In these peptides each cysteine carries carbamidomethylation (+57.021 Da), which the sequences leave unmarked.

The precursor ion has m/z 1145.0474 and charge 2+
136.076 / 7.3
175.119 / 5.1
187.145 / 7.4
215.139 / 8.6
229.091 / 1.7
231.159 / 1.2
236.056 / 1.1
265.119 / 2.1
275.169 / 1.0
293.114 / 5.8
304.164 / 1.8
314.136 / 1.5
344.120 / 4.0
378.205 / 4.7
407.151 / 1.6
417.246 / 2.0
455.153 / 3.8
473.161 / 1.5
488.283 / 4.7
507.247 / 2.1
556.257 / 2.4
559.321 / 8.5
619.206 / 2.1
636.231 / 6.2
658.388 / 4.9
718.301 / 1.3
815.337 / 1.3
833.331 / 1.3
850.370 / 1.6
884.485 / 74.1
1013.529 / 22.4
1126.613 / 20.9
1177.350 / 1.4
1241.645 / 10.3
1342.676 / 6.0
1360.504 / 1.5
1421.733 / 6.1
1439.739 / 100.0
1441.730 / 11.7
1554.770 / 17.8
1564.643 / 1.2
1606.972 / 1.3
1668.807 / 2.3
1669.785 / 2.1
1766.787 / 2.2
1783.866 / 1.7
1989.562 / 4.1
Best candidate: TLYENNDPTDLEPEVAALER
Confidence: secure, 99%
Modifications: none | Molecular formula: C98H153N25O38 | Calculated mass: 2288.0808 Da | Mass error: -0.3 ppm | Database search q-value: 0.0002 | Source protein: TBC1 domain family member 20 (LOC113493075, A0A7E5VEF7) | Location: 331-350 | Protein's organism: Trichoplusia ni | Neutral mass: 2288.080 Da | Residues whose order the peaks leave open: T1-L2, P13-E14
Fragment assignments: Imm-Y (136.076), y1 (175.119), a2 (187.145), b2 (215.139), int. NN (229.091), int. YE-CO (265.119), int. YE (293.114), y2 (304.164), int. DPT (314.136), int. NND (344.120), b3 (378.205), y3 (417.246), int. ENND (473.161), y4 (488.283), b4 (507.247), y5 (559.321), y6 (658.388), b6-NH3 (718.301), b7-NH3 (833.331), y8 (884.485), y9 (1013.529), y10 (1126.613), y11 (1241.645), y12 (1342.676), y13-H2O (1421.733), y13 (1439.739), y14 (1554.770), y15 (1668.807)

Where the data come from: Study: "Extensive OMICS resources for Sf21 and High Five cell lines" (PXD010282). Organisms in this study: Spodoptera frugiperda and Trichoplusia ni. Recorded for this sample: strain: High Five; material: cells; extract: tryptic peptides, high pH reversed-phase prefractionated; method: MaxQuant Andromeda peak list, HCD FTMS. The peptides come from proteins digested with trypsin. Note that fragments of known charge are reported as if singly charged.